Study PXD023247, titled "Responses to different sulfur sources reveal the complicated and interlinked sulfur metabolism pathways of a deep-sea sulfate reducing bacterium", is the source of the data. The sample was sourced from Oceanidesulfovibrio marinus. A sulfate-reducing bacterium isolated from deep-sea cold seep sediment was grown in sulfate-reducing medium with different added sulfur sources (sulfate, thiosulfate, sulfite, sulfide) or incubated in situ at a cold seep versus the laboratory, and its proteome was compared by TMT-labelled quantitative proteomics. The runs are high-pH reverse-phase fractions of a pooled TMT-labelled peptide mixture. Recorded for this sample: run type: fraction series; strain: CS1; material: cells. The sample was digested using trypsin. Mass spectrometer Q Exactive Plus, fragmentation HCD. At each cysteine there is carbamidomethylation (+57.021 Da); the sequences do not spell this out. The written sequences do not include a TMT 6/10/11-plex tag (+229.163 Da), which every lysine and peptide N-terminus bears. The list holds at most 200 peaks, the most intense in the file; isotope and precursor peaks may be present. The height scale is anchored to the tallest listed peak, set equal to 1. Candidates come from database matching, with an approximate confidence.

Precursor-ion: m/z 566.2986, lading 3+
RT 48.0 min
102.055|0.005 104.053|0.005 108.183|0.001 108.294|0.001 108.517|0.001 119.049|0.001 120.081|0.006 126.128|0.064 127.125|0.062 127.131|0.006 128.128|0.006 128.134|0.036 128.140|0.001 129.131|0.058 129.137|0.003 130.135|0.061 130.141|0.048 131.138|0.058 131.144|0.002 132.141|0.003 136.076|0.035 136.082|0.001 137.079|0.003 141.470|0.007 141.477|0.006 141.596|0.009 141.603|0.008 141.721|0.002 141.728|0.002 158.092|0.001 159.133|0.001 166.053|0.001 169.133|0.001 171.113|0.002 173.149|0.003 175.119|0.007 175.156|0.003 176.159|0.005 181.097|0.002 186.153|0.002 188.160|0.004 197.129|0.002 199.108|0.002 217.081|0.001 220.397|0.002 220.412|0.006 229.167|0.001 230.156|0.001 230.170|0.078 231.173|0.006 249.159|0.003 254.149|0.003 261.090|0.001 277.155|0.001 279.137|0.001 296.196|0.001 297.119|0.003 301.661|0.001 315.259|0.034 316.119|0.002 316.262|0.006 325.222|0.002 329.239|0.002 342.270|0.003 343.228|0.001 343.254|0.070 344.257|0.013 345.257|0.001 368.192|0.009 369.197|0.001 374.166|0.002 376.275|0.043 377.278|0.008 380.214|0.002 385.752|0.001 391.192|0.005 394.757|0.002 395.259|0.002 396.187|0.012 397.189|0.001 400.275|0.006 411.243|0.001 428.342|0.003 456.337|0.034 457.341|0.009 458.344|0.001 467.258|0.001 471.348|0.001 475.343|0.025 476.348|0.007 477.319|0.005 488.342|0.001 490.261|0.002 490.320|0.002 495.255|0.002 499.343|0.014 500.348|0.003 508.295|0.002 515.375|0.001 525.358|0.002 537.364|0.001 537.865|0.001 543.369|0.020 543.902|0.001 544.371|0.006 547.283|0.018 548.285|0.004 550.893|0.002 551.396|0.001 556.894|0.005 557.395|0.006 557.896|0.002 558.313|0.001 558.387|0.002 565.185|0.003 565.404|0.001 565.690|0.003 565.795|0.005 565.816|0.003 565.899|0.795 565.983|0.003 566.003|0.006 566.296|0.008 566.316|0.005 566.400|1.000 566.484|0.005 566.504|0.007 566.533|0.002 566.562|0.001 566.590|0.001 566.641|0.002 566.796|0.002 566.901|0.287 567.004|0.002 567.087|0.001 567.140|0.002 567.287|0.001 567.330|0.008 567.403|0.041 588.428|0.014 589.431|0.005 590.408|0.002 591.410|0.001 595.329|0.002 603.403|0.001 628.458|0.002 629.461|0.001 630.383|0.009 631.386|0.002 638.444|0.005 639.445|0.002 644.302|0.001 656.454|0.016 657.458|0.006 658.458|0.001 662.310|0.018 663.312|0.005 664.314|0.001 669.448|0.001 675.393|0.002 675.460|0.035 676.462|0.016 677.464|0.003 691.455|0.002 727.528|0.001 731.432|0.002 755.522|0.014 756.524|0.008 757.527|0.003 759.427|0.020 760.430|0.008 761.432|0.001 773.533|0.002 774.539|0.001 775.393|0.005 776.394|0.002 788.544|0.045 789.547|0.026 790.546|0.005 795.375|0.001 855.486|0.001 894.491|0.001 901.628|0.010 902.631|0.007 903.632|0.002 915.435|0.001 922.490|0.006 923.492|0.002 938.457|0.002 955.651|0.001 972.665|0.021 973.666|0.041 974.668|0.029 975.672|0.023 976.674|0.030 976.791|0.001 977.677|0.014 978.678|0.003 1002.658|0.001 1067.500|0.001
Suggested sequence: VAVMEYLDGVSER
Match confidence: 99%
PTMs: only the fixed ones
Chemical formula: C71[13C]4H122N17[15N]O24S
Calculated mass: 1695.8705 Da
Mass error: +2.1 ppm
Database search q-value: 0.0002
Protein: Shikimate dehydrogenase (NADP(+)) (aroE, A0ABX6NK50)
Observed mass: 1695.874 Da
Peak identities: 175.119 (y1) | 391.192 (y3) | 490.261 (y4) | 547.283 (y5) | 662.310 (y6) | 775.393 (y7) | 938.457 (y8) | 1067.500 (y9) | 329.239 (b1) | 400.275 (b2) | 499.343 (b3) | 630.383 (b4) | 759.427 (b5) | 922.490 (b6) | 158.092 (y1-NH3) | 374.166 (y3-NH3) | 644.302 (y6-H2O) | 471.348 (a3) | 731.432 (a5) | 894.491 (a6) | 566.296 (parent^3+) | 102.055 (Imm-E) | 104.053 (Imm-M) | 136.076 (Imm-Y) | 230.170 (whole tag) | 126.128 (tag reporter) | 127.125 (tag reporter) | 127.131 (tag reporter) | 128.128 (tag reporter) | 128.134 (tag reporter) | 128.140 (tag reporter) | 129.131 (tag reporter) | 129.137 (tag reporter) | 130.135 (tag reporter) | 130.141 (tag reporter) | 131.138 (tag reporter) | 131.144 (tag reporter) | 132.141 (tag reporter isotope) | 137.079 (Imm-Y isotope) | 231.173 (whole tag isotope) | 500.348 (b3 isotope) | 548.285 (y5 isotope) | 631.386 (b4 isotope) | 663.312 (y6 isotope) | 664.314 (y6 2nd isotope) | 760.430 (b5 isotope) | 761.432 (b5 2nd isotope) | 776.394 (y7 isotope) | 923.492 (b6 isotope)